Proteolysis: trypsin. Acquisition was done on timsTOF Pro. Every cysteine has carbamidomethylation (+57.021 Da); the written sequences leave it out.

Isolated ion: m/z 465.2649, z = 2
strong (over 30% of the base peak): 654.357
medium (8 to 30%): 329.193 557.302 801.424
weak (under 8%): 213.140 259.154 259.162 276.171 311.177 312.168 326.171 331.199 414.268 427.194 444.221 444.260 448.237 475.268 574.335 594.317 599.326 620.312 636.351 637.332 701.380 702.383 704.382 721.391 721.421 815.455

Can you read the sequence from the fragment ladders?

From precursor m/z 465.2649 and charge 2+, the neutral mass comes to 928.515 Da.

For the y series, read from the C-terminus and start from water plus a proton (19.018):
y? 329.193: +310.175 = an unassigned stretch
y? 444.221: +115.028 = D
y? 557.302: +113.081 = L/I
y? 654.357: +97.055 = P
y? 801.424: +147.067 = F
From the last y ion to the intact peptide (MH+): 128.10 = K

So far the sequence reads KFPLD(310.175 Da), with masses in place of the unread parts. Leu and Ile weigh the same, so both are written L.

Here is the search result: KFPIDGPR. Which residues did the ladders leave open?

310.175 Da is GPR, whose residues add up to 310.175.
Its calculated mass is 928.513 Da, and the precursor gives 928.515.

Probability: 0.99
Annotation:
276.17 b2
312.17 y3-NH3
326.17 PID internal
329.19 y3
427.19 y4-NH3
444.22 y4
557.30 y5
636.35 y6-H2O
637.33 y6-NH3
654.36 y6
801.42 y7